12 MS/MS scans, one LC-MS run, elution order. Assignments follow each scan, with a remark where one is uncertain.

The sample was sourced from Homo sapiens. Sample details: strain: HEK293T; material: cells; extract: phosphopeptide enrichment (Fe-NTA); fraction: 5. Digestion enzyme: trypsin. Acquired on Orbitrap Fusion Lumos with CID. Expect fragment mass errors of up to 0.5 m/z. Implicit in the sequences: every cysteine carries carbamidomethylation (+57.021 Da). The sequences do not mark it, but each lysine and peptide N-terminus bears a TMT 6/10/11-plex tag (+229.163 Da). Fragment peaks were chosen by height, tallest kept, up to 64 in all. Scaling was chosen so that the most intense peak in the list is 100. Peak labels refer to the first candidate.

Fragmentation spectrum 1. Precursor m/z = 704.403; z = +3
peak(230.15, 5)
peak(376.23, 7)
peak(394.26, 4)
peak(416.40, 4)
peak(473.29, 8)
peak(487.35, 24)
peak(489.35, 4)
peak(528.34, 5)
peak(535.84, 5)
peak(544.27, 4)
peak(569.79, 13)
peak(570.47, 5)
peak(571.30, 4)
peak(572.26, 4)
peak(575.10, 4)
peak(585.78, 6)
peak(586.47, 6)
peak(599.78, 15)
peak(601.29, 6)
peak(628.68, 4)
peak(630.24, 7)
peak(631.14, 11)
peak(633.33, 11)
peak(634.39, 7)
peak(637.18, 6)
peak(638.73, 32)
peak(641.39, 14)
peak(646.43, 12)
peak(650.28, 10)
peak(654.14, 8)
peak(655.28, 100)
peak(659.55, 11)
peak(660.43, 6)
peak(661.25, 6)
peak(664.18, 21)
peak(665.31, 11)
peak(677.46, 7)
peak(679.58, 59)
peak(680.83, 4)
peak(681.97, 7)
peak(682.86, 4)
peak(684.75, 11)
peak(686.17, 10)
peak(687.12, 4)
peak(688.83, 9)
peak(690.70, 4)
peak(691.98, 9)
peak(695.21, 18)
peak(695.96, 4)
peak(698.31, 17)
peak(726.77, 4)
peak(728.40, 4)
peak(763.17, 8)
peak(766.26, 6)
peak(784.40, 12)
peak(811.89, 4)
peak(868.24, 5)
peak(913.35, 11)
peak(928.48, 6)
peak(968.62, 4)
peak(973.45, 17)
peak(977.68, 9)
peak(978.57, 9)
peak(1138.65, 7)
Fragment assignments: 376.23: y_1; 489.35: y_2; 586.47: y_3; 655.28: y_4; 784.40: y_5; 913.35: y_6; 1138.65: y_8; 569.79: y_8^2; 394.26: b_3^2; 973.45: b_5; 487.35: b_5^2; 535.84: b_6^2; 599.78: b_7^2; 664.18: b_8^2; 811.89: b_11^2; 766.26: y_5-18; 641.39: b_2-17; 763.17: y_12^2 or b_10^2; 698.31: precursor-18^3
Candidates:
- KAEGEPQEES[-18.0106]PLK: 90%
Elemental formula: C85[13C]12H158N19[15N]3O29
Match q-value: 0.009

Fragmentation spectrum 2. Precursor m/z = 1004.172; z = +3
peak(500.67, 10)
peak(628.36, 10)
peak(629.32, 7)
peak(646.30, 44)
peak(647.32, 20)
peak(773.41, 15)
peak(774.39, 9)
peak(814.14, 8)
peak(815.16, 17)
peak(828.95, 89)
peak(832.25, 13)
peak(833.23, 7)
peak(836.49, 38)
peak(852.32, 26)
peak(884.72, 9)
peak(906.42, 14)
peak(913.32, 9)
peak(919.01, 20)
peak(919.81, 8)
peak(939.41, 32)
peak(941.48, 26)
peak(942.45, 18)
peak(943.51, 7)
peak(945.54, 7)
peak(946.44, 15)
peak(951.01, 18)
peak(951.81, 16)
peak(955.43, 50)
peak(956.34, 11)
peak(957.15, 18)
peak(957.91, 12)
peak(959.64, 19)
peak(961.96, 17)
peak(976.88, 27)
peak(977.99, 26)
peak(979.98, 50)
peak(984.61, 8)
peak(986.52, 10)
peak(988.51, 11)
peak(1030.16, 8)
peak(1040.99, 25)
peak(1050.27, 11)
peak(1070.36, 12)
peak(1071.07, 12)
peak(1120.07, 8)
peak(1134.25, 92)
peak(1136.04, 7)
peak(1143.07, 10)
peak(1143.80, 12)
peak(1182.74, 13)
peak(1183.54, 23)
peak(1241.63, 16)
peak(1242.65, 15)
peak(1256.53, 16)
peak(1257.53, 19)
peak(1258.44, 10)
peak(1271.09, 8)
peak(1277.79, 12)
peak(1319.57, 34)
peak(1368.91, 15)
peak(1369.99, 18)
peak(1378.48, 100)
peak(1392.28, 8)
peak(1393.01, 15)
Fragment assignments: 646.30: y_6; 832.25: y_8; 1257.53: y_11; 773.41: b_3; 1241.63: b_7; 828.95: b_9^2; 941.48: b_11^2; 1182.74: b_15^2; 1256.53: y_12-98; 957.15: y_16-98^2; 628.36: y_6-18 or b_11^3; 884.72: y_20^3 or y_14^2; 1070.36: y_17^2 or y_18-98^2; 647.32: y_6+i; 774.39: b_3+i; 833.23: y_8+i; 1242.65: b_7+i; 1258.44: y_11+i
Candidates:
- EGKPEIEGKPES[+79.9663]EGEPGSETR as its M+1 isotope: 85%
Elemental formula: C116[13C]12H209N29[15N]3O48P
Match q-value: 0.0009

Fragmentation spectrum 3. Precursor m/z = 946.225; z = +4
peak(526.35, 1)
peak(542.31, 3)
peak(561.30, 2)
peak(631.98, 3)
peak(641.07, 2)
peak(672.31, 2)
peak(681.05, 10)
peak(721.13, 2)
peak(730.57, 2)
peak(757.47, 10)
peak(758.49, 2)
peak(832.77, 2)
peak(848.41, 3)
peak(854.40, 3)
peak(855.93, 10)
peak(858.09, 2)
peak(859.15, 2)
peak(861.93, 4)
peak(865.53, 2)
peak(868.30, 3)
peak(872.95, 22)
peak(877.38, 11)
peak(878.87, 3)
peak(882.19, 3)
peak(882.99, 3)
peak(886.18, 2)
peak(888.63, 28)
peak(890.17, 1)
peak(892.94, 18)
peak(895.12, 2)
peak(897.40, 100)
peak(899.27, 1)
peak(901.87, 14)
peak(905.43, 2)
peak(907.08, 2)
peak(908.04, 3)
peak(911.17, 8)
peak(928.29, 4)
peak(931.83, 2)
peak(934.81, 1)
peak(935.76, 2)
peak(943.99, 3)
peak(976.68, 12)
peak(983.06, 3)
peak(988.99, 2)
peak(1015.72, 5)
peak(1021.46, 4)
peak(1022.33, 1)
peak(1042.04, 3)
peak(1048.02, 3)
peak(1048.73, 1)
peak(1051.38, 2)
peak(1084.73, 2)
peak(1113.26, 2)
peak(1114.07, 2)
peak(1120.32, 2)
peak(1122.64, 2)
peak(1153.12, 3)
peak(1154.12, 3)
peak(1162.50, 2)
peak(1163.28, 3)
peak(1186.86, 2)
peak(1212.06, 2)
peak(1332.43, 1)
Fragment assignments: 757.47: y_5; 1021.46: y_7; 1048.02: b_17^2; 908.04: y_13-98^2; 1153.12: y_17-18^2; 872.95: y_20-18^3; 542.31: b_3-98; 877.38: b_6-18; 631.98: b_10-98^2; 888.63: b_21-98^3; 976.68: b_23-98^3; 681.05: b_10^2 or y_14^3; 1022.33: y_7+i
Candidates:
- RSS[+79.9663]PSARPPDVPGQQPQAAKS[+79.9663]PS[+79.9663]PVQGK: 70%
- RS[+79.9663]SPSARPPDVPGQQPQAAKS[+79.9663]PS[+79.9663]PVQGK: 20%
- RSSPS[+79.9663]ARPPDVPGQQPQAAKS[+79.9663]PS[+79.9663]PVQGK: 10%
The doubt is over which residue is modified.

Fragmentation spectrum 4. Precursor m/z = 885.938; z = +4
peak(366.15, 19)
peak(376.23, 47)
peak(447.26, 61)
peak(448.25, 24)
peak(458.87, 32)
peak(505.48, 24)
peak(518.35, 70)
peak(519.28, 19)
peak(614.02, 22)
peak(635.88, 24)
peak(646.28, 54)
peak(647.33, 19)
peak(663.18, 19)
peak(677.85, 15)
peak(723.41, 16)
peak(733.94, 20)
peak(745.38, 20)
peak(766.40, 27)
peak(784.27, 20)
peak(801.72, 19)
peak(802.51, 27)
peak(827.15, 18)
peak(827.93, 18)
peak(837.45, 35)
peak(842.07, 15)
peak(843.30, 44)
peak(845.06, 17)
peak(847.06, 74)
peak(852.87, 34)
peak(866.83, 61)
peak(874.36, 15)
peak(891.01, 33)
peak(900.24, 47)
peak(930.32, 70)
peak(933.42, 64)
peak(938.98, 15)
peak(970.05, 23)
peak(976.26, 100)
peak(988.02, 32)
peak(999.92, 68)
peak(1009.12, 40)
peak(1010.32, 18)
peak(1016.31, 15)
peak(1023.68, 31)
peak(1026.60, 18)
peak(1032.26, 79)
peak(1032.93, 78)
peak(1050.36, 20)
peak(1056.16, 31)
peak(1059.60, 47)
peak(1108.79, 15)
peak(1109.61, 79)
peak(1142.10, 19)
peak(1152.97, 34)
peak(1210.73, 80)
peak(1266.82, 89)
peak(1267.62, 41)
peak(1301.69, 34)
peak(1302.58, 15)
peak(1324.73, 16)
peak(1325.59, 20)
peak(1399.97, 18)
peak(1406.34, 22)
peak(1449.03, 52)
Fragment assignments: 376.23: y_1; 447.26: y_2; 518.35: y_3; 646.28: y_4; 745.38: y_5; 505.48: y_7^2; 1324.73: y_10; 784.27: y_13^2; 842.07: y_14^2; 970.05: y_16^2; 458.87: b_6^2; 635.88: b_9^2; 766.40: b_12^2; 930.32: b_15^2; 1016.31: b_17^2; 1059.60: b_18^2; 1152.97: b_20^2; 1266.82: b_22^2; 614.02: y_10-98^2; 448.25: y_2+i; 519.28: y_3+i; 647.33: y_4+i
Candidates:
- ARPSQFPEQSSSAQQN[+0.9840]GSVSDIS[+79.9663]PVQAAK: 55%
- ARPSQFPEQSSSAQ[+0.9840]QNGSVSDIS[+79.9663]PVQAAK: 15%
- ARPSQFPEQSSSAQQ[+0.9840]NGSVSDIS[+79.9663]PVQAAK: 5%
- ARPSQFPEQ[+0.9840]SSSAQQNGSVSDIS[+79.9663]PVQAAK: 5%

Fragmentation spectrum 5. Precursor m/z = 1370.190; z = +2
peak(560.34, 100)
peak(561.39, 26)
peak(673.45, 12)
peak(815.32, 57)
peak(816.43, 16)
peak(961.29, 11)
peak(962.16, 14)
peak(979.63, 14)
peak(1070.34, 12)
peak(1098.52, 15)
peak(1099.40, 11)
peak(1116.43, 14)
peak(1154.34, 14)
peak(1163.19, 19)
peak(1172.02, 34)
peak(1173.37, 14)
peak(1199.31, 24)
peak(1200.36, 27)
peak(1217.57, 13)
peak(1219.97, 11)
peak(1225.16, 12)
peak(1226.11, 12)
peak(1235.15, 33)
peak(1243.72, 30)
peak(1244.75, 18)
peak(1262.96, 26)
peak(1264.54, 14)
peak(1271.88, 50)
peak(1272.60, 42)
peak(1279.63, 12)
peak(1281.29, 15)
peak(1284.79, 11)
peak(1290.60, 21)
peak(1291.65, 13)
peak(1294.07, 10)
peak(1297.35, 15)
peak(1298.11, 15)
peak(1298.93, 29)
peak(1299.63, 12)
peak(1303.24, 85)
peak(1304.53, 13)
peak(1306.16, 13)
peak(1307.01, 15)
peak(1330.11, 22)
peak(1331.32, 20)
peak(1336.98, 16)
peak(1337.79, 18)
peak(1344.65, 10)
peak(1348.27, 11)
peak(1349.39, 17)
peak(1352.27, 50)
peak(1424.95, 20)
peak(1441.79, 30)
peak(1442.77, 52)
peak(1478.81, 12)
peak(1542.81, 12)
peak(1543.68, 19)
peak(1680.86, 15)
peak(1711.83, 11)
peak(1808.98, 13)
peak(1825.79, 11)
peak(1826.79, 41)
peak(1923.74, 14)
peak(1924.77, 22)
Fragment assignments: 560.34: y_3; 673.45: y_4; 815.32: y_6; 1243.72: y_10; 1344.65: y_11; 1441.79: y_12; 1542.81: y_13; 1172.02: y_20^2; 1297.35: b_9; 1808.98: b_14; 1923.74: b_15; 1098.52: b_8-98; 1279.63: b_9-18; 1825.79: b_15-98; 561.39: y_3+i; 816.43: y_6+i; 1099.40: b_8-98+i; 1244.75: y_10+i
Candidates:
- S[+79.9663]PSTTYLHTPTPSEDAAIPSK as its M+1 isotope: 45%
- SPSTTYLHT[+79.9663]PTPSEDAAIPSK as its M+1 isotope: 25%
- SPS[+79.9663]TTYLHTPTPSEDAAIPSK as its M+1 isotope: 10%
- SPST[+79.9663]TYLHTPTPSEDAAIPSK as its M+1 isotope: 10%
The doubt is over which residue is modified.

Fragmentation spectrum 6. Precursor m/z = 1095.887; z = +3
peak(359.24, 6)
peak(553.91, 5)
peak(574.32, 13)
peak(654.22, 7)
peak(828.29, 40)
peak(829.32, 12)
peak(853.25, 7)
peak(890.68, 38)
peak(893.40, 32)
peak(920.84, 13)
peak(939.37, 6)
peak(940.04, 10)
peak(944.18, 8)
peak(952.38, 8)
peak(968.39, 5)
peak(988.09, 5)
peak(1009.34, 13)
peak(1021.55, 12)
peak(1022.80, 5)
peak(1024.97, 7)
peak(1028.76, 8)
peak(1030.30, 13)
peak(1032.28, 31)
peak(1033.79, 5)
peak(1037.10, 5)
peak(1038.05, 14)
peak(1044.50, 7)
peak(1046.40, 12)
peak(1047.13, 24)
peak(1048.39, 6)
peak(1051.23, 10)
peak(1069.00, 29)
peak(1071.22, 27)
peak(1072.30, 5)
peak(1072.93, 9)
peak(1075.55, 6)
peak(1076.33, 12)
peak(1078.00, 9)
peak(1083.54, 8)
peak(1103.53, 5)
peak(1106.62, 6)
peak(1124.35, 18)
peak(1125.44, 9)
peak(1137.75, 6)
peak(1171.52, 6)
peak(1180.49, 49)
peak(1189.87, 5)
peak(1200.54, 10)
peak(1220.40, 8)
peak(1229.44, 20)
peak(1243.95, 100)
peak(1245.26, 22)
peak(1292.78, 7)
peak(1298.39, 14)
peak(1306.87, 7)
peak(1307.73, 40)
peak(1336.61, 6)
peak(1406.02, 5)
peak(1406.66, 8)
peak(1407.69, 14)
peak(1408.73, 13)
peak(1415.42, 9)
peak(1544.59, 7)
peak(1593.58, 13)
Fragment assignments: 574.32: y_3; 939.37: y_15^2; 1200.54: y_21^2; 1229.44: y_22^2; 1415.42: y_25^2; 828.29: b_5; 1124.35: b_9; 1292.78: b_11; 1407.69: b_12; 1106.62: y_8-98; 553.91: y_8-98^2; 890.68: y_15-98^2; 988.09: y_16-18^2; 1180.49: y_22-98^2; 829.32: b_5+i; 1125.44: b_9+i; 1408.73: b_12+i
Candidates:
- EPEQDGPAAPADGSTVESLPRPLS[+79.9663]PTK as its M+1 isotope: 90%
Elemental formula: C133[13C]8H229N34[15N]2O51P
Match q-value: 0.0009

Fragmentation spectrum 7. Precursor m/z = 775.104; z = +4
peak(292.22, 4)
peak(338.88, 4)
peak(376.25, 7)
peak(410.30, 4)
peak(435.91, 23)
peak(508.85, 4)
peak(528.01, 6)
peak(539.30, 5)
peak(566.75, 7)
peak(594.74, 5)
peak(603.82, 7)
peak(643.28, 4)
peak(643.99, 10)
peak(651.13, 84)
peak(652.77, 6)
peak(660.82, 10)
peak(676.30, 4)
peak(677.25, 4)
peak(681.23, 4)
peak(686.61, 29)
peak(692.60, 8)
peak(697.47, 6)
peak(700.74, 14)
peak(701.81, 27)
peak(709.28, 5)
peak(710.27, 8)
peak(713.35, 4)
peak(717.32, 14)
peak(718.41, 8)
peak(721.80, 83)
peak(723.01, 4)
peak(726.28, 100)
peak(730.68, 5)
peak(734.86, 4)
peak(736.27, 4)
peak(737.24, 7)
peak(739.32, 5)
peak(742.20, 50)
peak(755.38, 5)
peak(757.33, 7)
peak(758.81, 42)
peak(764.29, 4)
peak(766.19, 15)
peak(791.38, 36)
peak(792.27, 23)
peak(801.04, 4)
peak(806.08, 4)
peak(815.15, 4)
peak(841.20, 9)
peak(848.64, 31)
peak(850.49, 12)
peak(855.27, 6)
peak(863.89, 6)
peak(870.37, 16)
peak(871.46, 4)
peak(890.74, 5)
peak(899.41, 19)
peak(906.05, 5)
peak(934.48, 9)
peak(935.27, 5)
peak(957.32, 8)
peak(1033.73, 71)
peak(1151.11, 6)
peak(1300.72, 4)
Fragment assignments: 376.25: y_1; 539.30: y_2; 676.30: y_3; 338.88: y_3^2; 870.37: y_5; 435.91: y_5^2; 1300.72: y_9; 651.13: y_9^2; 686.61: y_10^2; 791.38: y_12^2; 848.64: y_13^2; 906.05: y_14^2; 934.48: y_15^2; 721.80: y_17^3; 681.23: b_3; 701.81: b_9^2; 863.89: b_12^2; 292.22: b_3-98^2; 566.75: b_7-98^2; 652.77: b_9-98^2; 815.15: b_12-98^2; 850.49: b_13-98^2; 871.46: y_5+i
Candidates:
- RS[+79.9663]QSS[+79.9663]S[+79.9663]QGDNPLAPGYLPPHYK: 50%
- RSQS[+79.9663]S[+79.9663]S[+79.9663]QGDNPLAPGYLPPHYK: 15%
- RS[+79.9663]QS[+79.9663]SS[+79.9663]QGDNPLAPGYLPPHYK: 15%
- RS[+79.9663]QS[+79.9663]S[+79.9663]SQGDNPLAPGYLPPHYK: 15%
The doubt is over which residue is modified.

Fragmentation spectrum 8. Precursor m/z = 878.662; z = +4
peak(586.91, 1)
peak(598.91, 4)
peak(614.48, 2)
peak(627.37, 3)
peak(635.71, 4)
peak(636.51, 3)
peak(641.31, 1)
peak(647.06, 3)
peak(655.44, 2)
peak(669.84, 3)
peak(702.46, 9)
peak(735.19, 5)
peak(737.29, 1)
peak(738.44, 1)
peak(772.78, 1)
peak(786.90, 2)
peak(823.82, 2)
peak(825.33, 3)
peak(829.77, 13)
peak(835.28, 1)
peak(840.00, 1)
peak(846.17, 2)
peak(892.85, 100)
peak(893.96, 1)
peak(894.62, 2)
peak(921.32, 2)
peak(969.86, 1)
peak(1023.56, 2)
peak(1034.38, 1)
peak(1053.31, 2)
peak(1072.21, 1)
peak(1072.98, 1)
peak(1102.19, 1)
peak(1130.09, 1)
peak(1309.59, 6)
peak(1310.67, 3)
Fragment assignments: 635.71: y_9^2; 647.06: y_15^3; 735.19: y_17^3; 598.91: b_8^2; 1309.59: b_9; 655.44: b_9^2; 702.46: y_17-98^3; 1310.67: b_9+i
Candidates:
- EVHDELEDLPS[+79.9663]PPPPLS[+79.9663]PPPTTS[+79.9663]PHK: 50%
- EVHDELEDLPS[+79.9663]PPPPLSPPPTT[+79.9663]S[+79.9663]PHK: 5%
- EVHDELEDLPS[+79.9663]PPPPLSPPPT[+79.9663]TS[+79.9663]PHK: 5%
- EVHDELEDLPS[+79.9663]PPPPLS[+79.9663]PPPTT[+79.9663]SPHK: 5%
The doubt is over which residue is modified.

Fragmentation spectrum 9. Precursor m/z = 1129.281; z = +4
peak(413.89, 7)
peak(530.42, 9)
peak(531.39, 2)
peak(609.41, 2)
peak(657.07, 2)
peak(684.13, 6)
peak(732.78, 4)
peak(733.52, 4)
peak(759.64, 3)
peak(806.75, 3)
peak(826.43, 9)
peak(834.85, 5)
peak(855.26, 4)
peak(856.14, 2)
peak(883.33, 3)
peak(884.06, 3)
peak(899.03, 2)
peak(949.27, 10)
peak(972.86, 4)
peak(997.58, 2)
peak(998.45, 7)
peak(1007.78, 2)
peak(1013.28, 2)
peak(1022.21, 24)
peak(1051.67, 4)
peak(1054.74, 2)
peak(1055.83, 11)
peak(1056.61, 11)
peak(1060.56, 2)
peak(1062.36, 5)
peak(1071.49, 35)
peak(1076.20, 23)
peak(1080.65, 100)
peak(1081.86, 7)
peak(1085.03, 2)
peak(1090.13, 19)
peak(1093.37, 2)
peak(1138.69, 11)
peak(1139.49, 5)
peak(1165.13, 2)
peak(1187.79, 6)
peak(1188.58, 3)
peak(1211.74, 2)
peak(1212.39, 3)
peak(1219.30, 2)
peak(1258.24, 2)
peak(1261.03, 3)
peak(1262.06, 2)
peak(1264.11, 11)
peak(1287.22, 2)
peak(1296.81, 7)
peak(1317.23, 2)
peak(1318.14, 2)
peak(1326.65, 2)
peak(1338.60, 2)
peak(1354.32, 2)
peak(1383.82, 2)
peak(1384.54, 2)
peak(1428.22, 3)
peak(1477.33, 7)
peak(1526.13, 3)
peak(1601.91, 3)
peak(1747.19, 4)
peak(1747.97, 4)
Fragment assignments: 530.42: y_3; 1187.79: y_16^2; 1071.49: b_15^2; 806.75: y_10-98^2; 949.27: y_13-98^2; 1090.13: y_15-98^2; 1138.69: y_16-98^2; 1383.82: y_20-98^2; 413.89: b_4-98^2; 684.13: b_9-98^2; 1296.81: b_20-98^2; 1354.32: b_21-98^2; 1055.83: y_14^2 or y_23^3; 531.39: y_3+i
Candidates:
- VKAS[+79.9663]PITNDGEDEFVPS[+79.9663]DGLDKDEYTFS[+79.9663]PGK: 70%
- VKASPIT[+79.9663]NDGEDEFVPS[+79.9663]DGLDKDEYTFS[+79.9663]PGK: 5%
The doubt is over which residue is modified.

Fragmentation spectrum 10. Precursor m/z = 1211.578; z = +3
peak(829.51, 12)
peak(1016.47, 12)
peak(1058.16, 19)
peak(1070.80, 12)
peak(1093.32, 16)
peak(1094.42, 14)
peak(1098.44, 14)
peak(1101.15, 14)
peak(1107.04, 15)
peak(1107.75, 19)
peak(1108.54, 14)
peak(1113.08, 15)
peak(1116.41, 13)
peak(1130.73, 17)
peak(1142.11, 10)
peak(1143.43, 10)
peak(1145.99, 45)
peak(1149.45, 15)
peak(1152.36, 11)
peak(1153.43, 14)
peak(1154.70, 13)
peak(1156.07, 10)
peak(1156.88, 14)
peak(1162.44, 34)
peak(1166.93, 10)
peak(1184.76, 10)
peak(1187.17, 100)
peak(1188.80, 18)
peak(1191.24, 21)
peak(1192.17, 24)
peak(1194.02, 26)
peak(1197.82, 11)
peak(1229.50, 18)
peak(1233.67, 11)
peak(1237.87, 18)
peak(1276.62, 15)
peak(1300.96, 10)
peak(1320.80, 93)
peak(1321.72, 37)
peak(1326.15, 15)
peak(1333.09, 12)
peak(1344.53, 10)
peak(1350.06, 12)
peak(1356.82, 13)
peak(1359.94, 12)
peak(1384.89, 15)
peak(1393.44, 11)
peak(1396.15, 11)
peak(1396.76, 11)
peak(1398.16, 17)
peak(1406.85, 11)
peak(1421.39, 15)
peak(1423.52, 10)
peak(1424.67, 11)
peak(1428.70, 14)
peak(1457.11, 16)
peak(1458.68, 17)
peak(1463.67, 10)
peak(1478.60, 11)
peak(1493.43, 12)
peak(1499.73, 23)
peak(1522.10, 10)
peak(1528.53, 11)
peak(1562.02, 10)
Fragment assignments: no ion series assigned
Candidates: unknown

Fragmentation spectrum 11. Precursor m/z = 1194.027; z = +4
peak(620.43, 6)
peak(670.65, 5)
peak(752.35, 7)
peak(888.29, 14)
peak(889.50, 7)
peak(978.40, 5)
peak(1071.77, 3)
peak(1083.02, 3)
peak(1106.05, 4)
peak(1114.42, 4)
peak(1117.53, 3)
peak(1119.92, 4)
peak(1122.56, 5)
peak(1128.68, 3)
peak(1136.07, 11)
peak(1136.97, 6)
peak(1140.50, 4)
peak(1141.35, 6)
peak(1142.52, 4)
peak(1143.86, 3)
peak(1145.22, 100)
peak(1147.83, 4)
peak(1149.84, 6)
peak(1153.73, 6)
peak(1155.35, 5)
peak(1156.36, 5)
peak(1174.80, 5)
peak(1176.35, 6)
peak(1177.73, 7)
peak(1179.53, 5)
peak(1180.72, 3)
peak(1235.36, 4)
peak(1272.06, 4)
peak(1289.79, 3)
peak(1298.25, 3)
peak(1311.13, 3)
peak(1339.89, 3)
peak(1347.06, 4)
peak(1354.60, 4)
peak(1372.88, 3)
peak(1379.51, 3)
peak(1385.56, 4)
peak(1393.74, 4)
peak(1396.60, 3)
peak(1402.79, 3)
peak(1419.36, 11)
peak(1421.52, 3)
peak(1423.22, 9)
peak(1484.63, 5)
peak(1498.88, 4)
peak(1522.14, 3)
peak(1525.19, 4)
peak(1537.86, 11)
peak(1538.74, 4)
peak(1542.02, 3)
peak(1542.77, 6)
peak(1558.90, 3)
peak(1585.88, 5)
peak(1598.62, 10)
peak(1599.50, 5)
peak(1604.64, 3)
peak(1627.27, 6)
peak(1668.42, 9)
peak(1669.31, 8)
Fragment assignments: 620.43: y_3; 978.40: y_6; 1141.35: y_7; 888.29: b_5; 1598.62: b_26^2; 1668.42: b_28-98^2; 1142.52: y_7+i
Candidates:
- QTQWDPPTWESPGDDASLEHEAEMDLGT[+79.9663]PTYDENPM[+15.9949]K as its M+1 isotope: 30%
- QTQWDPPTWES[+79.9663]PGDDASLEHEAEMDLGTPTYDENPM[+15.9949]K as its M+1 isotope: 30%
- QTQWDPPTWESPGDDAS[+79.9663]LEHEAEMDLGTPTYDENPM[+15.9949]K as its M+1 isotope: 20%
The doubt is over which residue is modified.

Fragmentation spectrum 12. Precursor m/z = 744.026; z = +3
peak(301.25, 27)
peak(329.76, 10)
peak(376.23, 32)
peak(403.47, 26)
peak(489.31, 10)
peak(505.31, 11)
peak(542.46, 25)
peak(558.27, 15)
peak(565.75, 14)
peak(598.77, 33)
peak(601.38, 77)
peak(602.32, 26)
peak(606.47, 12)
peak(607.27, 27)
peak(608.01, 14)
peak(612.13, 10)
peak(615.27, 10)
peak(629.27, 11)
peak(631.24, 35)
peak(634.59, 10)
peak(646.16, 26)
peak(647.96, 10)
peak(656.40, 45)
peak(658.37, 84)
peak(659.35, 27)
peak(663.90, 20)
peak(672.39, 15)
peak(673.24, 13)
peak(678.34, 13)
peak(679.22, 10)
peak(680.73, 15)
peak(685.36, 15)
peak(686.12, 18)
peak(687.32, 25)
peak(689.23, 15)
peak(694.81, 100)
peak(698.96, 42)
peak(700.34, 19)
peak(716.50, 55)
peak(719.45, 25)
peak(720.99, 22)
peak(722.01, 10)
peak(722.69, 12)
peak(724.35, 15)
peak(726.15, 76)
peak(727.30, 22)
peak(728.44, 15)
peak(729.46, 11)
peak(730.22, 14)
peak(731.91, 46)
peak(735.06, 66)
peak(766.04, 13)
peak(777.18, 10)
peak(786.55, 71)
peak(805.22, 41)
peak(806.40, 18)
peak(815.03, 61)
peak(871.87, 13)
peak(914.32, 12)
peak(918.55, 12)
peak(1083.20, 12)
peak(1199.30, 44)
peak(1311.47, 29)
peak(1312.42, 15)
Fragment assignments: 376.23: y_1; 601.38: y_3; 301.25: y_3^2; 658.37: y_4; 329.76: y_4^2; 918.55: y_6; 542.46: b_7^2; 598.77: b_8^2; 1311.47: b_9; 656.40: b_9^2; 786.55: b_11^2; 815.03: b_12^2; 700.34: y_11-98^2; 914.32: b_6-98; 607.27: b_9-98^2; 663.90: b_10-98^2; 766.04: b_12-98^2; 602.32: y_3+i; 659.35: y_4+i; 1312.42: b_9+i
Candidates:
- YS[+79.9663]DGS[+79.9663]IALDIFGPQK as its M+1 isotope: 98%
Elemental formula: C89[13C]8H153N19[15N]2O34P2